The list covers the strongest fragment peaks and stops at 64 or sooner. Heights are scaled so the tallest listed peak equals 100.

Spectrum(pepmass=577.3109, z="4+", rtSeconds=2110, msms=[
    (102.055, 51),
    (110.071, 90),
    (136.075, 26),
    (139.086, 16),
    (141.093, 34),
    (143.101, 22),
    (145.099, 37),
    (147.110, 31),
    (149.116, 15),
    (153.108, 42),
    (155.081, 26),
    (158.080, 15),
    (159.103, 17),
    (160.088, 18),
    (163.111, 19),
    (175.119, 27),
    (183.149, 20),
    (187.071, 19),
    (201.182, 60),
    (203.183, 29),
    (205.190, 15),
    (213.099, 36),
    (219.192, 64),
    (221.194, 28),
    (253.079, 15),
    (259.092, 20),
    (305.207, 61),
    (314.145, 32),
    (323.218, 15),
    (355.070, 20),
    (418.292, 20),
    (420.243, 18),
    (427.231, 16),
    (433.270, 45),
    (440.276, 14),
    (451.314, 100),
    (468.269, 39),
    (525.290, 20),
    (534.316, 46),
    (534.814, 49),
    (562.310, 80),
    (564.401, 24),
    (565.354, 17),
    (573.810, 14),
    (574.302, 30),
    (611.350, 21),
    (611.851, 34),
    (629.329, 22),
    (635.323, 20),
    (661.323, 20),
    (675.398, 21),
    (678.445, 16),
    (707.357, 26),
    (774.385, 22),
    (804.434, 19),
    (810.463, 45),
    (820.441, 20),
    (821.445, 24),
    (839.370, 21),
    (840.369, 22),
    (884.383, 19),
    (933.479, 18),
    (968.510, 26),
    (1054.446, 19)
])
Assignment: [iTRAQ8plex]-QELEEVQAQHPDK[iTRAQ8plex]F (0.99)
Error: -0.8 ppm
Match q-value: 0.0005
Precursor neutral mass: 2305.214 Da
Order not shown by the fragments: V6-Q7, A8-H10, P11-F14
Peak assignments: y4 810.463, y7 2+ 573.810, b1 433.270, b2 562.310, b3 675.398, b4 804.434, b5 933.479, y8-NH3 2+ 629.329, a2 534.316, internal-VQAQ 427.231, immonium E 102.055, immonium H 110.071

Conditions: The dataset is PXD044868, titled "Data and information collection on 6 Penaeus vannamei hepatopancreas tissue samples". The origin of the sample is Penaeus vannamei. Conditions of this sample: material: hepatopancreas; treatment: white spot syndrome virus infection; time: 12 h post infection. enzyme=trypsin. MS used: Q Exactive HF.